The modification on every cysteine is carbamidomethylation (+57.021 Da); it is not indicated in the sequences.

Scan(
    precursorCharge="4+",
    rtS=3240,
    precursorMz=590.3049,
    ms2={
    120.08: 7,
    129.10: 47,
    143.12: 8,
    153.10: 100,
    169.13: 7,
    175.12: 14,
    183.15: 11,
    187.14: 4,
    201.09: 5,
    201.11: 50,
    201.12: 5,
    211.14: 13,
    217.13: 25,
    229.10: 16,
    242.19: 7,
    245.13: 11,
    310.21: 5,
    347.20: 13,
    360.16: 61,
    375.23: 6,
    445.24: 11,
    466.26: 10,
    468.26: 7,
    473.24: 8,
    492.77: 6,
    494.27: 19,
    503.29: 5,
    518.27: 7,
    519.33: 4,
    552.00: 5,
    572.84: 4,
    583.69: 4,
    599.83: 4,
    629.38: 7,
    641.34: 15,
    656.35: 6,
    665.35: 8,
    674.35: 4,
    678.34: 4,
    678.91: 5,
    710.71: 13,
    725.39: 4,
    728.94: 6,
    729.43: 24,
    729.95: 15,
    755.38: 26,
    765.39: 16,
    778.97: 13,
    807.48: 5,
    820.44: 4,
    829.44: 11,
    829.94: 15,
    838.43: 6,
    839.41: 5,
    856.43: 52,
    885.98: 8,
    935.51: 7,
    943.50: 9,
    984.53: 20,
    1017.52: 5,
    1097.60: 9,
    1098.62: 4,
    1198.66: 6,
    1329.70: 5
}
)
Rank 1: PMPFDIKAEMTLKTNFFATR 99%
Molecular formula: C108H168N26O29S2 | Explained intensity: 53% | Bonds covered: 14 of 19 | Residues whose order the peaks leave open: P1-M2, P3-F4, I6-K7, A8-E9, A18-T19
Interpreted peaks: 175.12 -> y(1) | 347.20 -> y(3) | 494.27 -> y(4) | 641.34 -> y(5) | 755.38 -> y(6) | 856.43 -> y(7) | 984.53 -> y(8) | 492.77 -> y(8)++ | 1097.60 -> y(9) | 1198.66 -> y(10) | 599.83 -> y(10)++ | 1329.70 -> y(11) | 665.35 -> y(11)++ | 765.39 -> y(13)++ | 885.98 -> y(15)++ | 943.50 -> y(16)++ | 710.71 -> y(18)+++ | 229.10 -> b(2) | 838.43 -> y(7)-H2O | 656.35 -> y(11)-H2O++ | 820.44 -> y(14)-H2O++ | 201.11 -> a(2) | 201.09 -> int AE | 217.13 -> int PF-CO | 242.19 -> int IK | 245.13 -> int PF | 360.16 -> int PFD | 473.24 -> int PFDI | 120.08 -> Imm-F

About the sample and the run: Sample organism: Homo sapiens. Peptides were fragmented with HCD.